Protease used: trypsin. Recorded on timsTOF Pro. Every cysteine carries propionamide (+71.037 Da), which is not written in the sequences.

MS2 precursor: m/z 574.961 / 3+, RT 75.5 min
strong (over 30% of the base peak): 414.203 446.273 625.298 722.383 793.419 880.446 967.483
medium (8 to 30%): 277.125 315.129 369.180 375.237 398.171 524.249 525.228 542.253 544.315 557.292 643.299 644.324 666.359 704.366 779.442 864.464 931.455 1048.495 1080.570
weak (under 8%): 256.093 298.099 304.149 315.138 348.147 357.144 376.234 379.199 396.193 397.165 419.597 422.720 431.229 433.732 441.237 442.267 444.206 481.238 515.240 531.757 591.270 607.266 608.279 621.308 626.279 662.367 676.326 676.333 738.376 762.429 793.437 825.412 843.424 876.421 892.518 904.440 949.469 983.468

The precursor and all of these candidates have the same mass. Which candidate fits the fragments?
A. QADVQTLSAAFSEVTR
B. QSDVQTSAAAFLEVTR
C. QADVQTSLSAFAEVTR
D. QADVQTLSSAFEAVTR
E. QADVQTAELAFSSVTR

QADVQTLSSAFEAVTR, choice D. A count of matched b and y ions gives 10 for A, 1 for B, 10 for C, 12 for D and 6 for E.

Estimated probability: 99%
Peak annotations:
298.099  b3-17
315.129  b3
375.237  y3
396.193  b4-18
397.165  b4-17
414.203  b4
442.267  int. VQTL
444.206  int. DVQT
446.273  y4
524.249  b5-18
525.228  b5-17
542.253  b5
625.298  b6-18
626.279  b6-17
643.299  b6
704.366  y6-18
722.383  y6
738.376  b7-18
793.419  y7
825.412  b8-18
843.424  b8
880.446  y8
949.469  y9-18
967.483  y9
983.468  b10-18
1080.570  y10